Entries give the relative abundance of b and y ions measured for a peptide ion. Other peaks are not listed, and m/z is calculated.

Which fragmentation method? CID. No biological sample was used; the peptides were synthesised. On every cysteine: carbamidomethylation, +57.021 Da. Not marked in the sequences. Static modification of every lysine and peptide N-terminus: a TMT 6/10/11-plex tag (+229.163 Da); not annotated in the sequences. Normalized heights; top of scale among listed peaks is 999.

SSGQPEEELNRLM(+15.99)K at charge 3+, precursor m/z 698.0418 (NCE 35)
510.3153 500 y6^2
589.3143 999 b4
639.3579 999 y8^2
752.4056 500 y10^2
815.4097 500 b6

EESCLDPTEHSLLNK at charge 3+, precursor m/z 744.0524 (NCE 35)
359.2128 20 b1
376.2757 70 y1
470.7925 110 y6^2
488.2554 30 b2
490.3187 210 y2
535.3138 20 y7^2
575.2874 20 b3
585.8376 20 y8^2
603.4027 280 y3
634.3640 490 y9^2
691.8775 20 y10^2
714.3192 150 b10^2
716.4868 210 y4
748.4196 60 y11^2
757.8351 180 b11^2
803.5188 270 y5
814.3772 130 b12^2
828.4349 10 y12^2
848.4022 50 b5
870.9193 160 b13^2
871.9509 50 y13^2
927.9407 80 b14^2
936.4722 20 y14^2
940.5778 90 y6
963.4291 999 b6
1069.6204 10 y7
1161.5295 20 b8
1290.5721 110 b9

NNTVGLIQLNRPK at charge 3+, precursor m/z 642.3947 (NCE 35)
237.1679 24 y2^2
315.2184 71 y3^2
344.2131 214 b1
372.2399 48 y4^2
376.2757 143 y1
428.7820 71 y5^2
458.2561 143 b2
473.3285 999 y2
492.8112 95 y6^2
549.3533 143 y7^2
559.3038 262 b3
605.8953 71 y8^2
629.4296 48 y3
634.4060 214 y9^2
658.3721 166 b4
683.9402 285 y10^2
715.3936 380 b5
726.9279 642 b11^2
734.4641 380 y11^2
743.4725 143 y4
775.4542 71 b12^2
791.4855 428 y12^2
828.4777 571 b6
856.5566 143 y5
941.5618 285 b7
984.6152 166 y6
1069.6204 190 b8
1097.6992 71 y7
1182.7043 48 b9
1210.7833 24 y8
1267.8048 119 y9
1296.7473 48 b10

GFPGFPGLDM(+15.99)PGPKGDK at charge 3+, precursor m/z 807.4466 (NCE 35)
287.1917 70 b1
376.2757 420 y1
434.2601 290 b2
491.3027 30 y2
530.3318 260 y6^2
531.3129 170 b3
548.3242 90 y3
578.8582 659 y7^2
588.3343 70 b4
652.3759 999 y8^2
735.4027 460 b5
766.4313 20 y10^2
832.4555 10 b6
843.4684 280 y12^2
889.4769 50 b7
905.5820 40 y4
917.0027 20 y13^2
937.0078 60 b14^2
945.5134 30 y14^2
965.5185 20 b15^2
994.0398 400 y15^2
1002.5610 150 b8
1023.0320 430 b16^2
1059.6562 50 y6
1067.5740 20 y16^2
1117.5880 969 b9
1156.7090 170 y7
1264.6234 70 b10
1303.7444 20 y8
1418.7714 10 y9

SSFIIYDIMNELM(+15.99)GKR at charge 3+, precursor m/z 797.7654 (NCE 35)
664.3867 333 b4
668.8676 999 y9^2
1055.5610 999 b7
1109.0886 333 b15^2

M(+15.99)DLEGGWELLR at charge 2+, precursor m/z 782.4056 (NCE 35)
288.2030 40 y2
377.2056 120 b1
401.2871 360 y3
492.2325 470 b2
530.3297 50 y4
605.3166 120 b3
716.4090 140 y5
734.3592 480 b4
791.3807 60 b5
830.4519 739 y7
848.4022 110 b6
959.4945 180 y8
1034.4814 90 b7
1072.5786 999 y9
1163.5240 280 b8
1187.6055 220 y10
1276.6082 90 b9
1389.6921 170 b10

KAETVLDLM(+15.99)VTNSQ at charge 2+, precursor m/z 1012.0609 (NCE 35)
449.1991 69 y4
548.2675 69 y5
587.4281 138 b1
608.3711 517 b7^2
658.4652 69 b2
664.9131 448 b8^2
695.3029 34 y6
738.4308 689 b9^2
787.5078 827 b3
808.3869 138 y7
838.4889 551 b11^2
888.5555 103 b4
895.5103 758 b12^2
923.4139 34 y8
939.0264 930 b13^2
987.6239 379 b5
1100.7080 413 b6
1215.7349 999 b7
1328.8190 413 b8
1475.8544 241 b9
1574.9227 241 b10
1675.9705 69 b11

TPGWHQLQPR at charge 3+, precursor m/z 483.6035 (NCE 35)
175.1190 60 y1
272.1717 190 y2
321.1901 20 y5^2
331.2179 120 b1
389.7196 629 y6^2
400.2303 210 y3
404.7188 649 b5^2
428.2707 10 b2
468.7481 769 b6^2
511.2700 50 y8^2
513.3143 729 y4
525.2901 180 b7^2
559.7963 120 y9^2
589.3194 330 b8^2
637.8458 80 b9^2
641.3729 999 y5
671.3714 529 b4
778.4318 100 y6
808.4304 90 b5